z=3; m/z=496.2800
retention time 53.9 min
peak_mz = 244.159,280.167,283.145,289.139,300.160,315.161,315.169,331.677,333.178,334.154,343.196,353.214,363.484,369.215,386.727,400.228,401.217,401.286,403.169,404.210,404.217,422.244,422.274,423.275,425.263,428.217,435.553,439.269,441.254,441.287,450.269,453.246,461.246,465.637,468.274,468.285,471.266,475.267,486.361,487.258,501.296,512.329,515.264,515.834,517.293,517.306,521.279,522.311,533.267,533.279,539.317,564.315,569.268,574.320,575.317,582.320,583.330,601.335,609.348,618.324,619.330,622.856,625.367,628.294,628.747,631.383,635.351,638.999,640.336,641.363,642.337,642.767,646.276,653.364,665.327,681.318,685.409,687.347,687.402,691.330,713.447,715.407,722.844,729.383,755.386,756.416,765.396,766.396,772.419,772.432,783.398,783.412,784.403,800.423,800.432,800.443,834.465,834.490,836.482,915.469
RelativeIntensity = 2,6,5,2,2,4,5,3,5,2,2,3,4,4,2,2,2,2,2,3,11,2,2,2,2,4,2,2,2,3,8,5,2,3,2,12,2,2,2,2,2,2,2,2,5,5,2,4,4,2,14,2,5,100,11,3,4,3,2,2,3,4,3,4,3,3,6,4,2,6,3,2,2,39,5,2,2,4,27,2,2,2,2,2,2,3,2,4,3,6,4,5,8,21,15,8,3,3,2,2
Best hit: APVTVANFIGLAEGK, firm, 99%
Chemical formula: C68H111N17O20 | Calculated monoisotopic mass: 1485.8191 Da | Precursor mass error: -0.6 ppm | Cleavages seen: 9 of 14
Fragment assignments:
* 315.169 = y3-H2O
* 333.178 = y3
* 369.215 = b4
* 404.217 = y4
* 450.269 = b5-H2O
* 468.285 = b5
* 517.293 = y5
* 539.317 = b6
* 574.320 = y6
* 601.335 = y12-H2O++
* 625.367 = a7
* 635.351 = b7-H2O
* 653.364 = b7
* 687.402 = y7
* 772.432 = a8
* 783.398 = b8-NH3
* 800.432 = b8
* 834.465 = y8

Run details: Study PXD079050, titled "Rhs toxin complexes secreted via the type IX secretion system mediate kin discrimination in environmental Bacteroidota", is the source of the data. The sample originates from Chryseobacterium nematophagum. The sample: material: culture supernatant (secreted proteins); time: overnight culture; extract: TCA precipitation. Proteolytic enzyme: trypsin. The measurements were made on timsTOF HT.